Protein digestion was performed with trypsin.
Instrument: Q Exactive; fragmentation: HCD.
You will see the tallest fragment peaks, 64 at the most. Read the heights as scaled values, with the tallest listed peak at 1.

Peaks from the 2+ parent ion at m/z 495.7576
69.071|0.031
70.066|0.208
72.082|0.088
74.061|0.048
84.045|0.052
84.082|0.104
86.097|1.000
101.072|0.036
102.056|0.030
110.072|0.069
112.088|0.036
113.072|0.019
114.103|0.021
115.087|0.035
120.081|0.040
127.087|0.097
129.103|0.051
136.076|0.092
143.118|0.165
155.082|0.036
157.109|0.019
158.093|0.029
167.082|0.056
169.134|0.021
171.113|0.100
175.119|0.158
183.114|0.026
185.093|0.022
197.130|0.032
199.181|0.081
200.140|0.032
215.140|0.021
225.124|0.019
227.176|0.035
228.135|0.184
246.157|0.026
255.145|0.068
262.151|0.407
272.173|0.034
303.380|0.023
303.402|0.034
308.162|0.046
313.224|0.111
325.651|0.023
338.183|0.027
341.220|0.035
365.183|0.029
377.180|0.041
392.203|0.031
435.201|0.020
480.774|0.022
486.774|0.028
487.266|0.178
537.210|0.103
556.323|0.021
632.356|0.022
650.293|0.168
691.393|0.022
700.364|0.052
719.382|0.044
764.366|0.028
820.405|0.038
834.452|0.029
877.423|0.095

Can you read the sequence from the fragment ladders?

The precursor sits at m/z 495.7576 with charge 2+, so the neutral mass is 989.501 Da.

y series, read from the C-terminus, starting from water plus a proton (19.018):
y1 175.119: +156.101 = R
y2 262.151: +87.032 = S
y3 377.180: +115.029 = perhaps D
y4 537.210: +160.030 = C(+57.02)
y5 650.293: +113.083 = L/I
y7 820.405: +170.112 = possibly A + V, or G + L/I (order not shown)
y8 877.423: +57.018 = G
Step from the final y ion to the whole peptide (MH+): 113.08 = L/I

We read the b series from the N-terminus, starting from a proton (1.007):
b2 171.113: +170.106 = possibly A + V, or G + L/I (order not shown)
b3 228.135: +57.022 = G
b4 341.220: +113.085 = L/I

Putting the steps together: LGGLLC[Carbamidomethyl]<gap 115.029>SR. This is not a full sequence. I and L are not distinguished.

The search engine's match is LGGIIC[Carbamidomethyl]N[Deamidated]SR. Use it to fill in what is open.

115.029: N[Deamidated], 115.027 by calculation
Its calculated mass is 989.496 Da, and the precursor gives 989.501.

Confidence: confident, 99%
Peaks accounted for:
y1: 175.119
y2: 262.151
y3: 377.180
y4: 537.210
y5: 650.293
y5++: 325.651
y7: 820.405
y8: 877.423
b2: 171.113
b3: 228.135
b4: 341.220
y1-H2O: 157.109
y1-NH3: 158.093
a2: 143.118
a3: 200.140
a4: 313.224
int(II-CO): 199.181
int(II): 227.176
imm L/I: 86.097
imm R-NH3: 112.088